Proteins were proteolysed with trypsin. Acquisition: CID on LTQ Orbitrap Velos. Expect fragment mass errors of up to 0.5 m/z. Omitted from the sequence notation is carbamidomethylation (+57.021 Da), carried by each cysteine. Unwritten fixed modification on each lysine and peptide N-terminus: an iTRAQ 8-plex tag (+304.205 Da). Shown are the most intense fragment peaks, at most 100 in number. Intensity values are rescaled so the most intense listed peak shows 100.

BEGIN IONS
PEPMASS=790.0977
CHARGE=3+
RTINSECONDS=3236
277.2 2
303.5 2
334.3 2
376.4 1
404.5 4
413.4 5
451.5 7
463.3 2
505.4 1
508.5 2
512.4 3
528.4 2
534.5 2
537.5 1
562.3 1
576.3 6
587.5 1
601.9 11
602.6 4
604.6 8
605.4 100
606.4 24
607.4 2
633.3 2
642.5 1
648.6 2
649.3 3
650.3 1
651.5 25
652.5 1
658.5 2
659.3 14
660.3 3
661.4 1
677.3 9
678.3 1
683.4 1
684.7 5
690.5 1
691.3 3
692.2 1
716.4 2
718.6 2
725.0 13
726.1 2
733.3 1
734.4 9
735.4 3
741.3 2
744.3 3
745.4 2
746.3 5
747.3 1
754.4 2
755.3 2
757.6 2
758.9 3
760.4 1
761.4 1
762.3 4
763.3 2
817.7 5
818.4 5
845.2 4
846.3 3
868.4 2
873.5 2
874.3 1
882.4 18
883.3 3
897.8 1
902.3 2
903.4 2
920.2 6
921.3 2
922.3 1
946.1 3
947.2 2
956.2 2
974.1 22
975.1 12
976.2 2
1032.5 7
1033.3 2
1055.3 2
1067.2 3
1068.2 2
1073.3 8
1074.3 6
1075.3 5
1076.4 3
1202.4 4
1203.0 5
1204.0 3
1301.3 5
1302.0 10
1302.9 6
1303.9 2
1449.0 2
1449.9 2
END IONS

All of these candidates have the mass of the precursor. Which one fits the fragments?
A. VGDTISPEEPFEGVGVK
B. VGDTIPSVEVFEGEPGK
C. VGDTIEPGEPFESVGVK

VGDTIPSVEVFEGEPGK, candidate B. Matched b and y ions per candidate: 10 for A, 19 for B and 12 for C.

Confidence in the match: 99%
Fragment matches: {"y3": 605.4, "y4": 734.4, "y11^2+": 741.3, "b3": 576.3, "b4": 677.3, "b9^2+": 601.9, "b10^2+": 651.5, "b11^2+": 725.0, "b14^2+": 882.4, "y6-NH3": 903.4, "y16-H2O^2+": 974.1, "b4-H2O": 659.3, "y3 isotope": 606.4, "b4-H2O isotope": 660.3, "b4 isotope": 678.3, "y4 isotope": 735.4}